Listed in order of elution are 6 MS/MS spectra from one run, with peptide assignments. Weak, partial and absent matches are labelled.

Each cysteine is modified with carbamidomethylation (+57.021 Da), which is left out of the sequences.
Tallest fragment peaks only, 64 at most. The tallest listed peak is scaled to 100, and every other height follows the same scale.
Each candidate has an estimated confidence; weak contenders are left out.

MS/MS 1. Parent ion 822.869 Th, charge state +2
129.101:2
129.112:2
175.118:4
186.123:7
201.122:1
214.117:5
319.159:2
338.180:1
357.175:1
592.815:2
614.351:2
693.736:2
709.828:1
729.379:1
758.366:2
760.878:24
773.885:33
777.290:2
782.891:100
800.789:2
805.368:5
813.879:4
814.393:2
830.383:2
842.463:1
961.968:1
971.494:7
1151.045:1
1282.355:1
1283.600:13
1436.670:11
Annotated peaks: no assignments
Call: no confident match

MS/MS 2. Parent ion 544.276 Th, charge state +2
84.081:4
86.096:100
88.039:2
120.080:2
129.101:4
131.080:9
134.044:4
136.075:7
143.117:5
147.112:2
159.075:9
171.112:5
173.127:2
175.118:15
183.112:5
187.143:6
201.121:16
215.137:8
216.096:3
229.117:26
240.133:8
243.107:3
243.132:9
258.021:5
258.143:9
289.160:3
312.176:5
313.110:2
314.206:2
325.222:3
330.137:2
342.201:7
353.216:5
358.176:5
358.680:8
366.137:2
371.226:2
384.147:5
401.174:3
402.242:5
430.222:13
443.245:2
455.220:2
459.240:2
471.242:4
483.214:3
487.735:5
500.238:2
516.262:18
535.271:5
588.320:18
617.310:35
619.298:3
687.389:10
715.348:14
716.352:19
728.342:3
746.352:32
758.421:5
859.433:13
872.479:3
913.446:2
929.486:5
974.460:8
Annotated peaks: 86.096 (immonium L/I); 131.080 (a2); 159.075 (b2); 175.118 (y1); 216.096 (b3); 243.107 (internal AGN); 289.160 (y2); 313.110 (b4-NH3); 330.137 (b4); 384.147 (b5-NH3); 401.174 (b5); 402.242 (y3); 483.214 (b6-NH3); 500.238 (b6); 535.271 (parent-H2O 2+); 588.320 (y4); 687.389 (y5); 758.421 (y6); 872.479 (y7); 913.446 (b9); 929.486 (y8)
Call: SAGNAVWLNR [strong, 90%]
Molecular formula: C47H74N16O14
Residues the ladder does not order: S1-A2
Likely also present: LDIETGFHR/2 at m/z 544.28, with 229.117 (b2); 312.176 (y2); 342.201 (b3); 459.240 (y3); 471.242 (b4); 516.262 (y4); 617.310 (y5); 746.352 (y6); 859.433 (y7); 974.460 (y8)

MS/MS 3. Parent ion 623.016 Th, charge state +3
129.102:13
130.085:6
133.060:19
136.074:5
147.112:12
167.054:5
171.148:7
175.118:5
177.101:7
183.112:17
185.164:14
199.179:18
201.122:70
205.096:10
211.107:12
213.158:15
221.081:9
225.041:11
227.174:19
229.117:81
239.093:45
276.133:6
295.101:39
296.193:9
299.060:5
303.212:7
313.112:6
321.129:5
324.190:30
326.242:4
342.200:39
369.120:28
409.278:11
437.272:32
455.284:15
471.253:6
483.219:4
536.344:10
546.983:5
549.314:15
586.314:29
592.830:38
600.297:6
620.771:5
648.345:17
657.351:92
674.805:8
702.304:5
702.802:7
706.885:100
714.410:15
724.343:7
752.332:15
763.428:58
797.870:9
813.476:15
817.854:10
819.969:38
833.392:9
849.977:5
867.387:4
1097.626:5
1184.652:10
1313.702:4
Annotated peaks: no assignments
Call: no reliable match

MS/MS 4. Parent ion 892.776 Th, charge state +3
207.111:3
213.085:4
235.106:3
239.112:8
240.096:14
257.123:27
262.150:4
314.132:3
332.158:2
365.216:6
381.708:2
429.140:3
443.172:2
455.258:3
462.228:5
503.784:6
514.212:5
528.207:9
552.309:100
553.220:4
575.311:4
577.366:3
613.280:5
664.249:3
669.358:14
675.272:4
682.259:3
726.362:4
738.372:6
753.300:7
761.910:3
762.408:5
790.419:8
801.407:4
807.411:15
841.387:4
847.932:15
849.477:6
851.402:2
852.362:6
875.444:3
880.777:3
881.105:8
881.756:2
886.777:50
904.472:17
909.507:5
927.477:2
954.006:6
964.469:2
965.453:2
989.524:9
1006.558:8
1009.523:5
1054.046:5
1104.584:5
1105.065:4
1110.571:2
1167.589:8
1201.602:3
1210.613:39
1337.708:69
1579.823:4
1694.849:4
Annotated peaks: no assignments
Call: no confident match

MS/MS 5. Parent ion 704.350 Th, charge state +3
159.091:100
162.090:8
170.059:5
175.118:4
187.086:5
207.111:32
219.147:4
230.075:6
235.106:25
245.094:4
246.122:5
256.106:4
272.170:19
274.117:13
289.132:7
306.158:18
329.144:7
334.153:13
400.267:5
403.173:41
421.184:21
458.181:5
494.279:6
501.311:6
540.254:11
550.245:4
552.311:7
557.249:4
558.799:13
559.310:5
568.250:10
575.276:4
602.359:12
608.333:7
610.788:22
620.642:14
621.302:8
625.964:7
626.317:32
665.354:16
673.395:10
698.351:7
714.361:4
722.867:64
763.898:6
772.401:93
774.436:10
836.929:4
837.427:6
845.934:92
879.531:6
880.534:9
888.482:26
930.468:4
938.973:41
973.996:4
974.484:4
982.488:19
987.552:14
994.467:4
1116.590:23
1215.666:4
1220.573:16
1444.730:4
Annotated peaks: no assignments
Call: none found

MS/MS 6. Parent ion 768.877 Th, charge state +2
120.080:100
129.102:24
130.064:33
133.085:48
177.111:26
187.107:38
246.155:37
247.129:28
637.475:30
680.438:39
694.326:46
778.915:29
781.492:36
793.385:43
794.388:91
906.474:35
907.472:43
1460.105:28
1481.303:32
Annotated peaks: no assignments
Call: unassigned

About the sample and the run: This sample is of Homo sapiens origin. The sample was digested using trypsin. The instrument used was Q Exactive.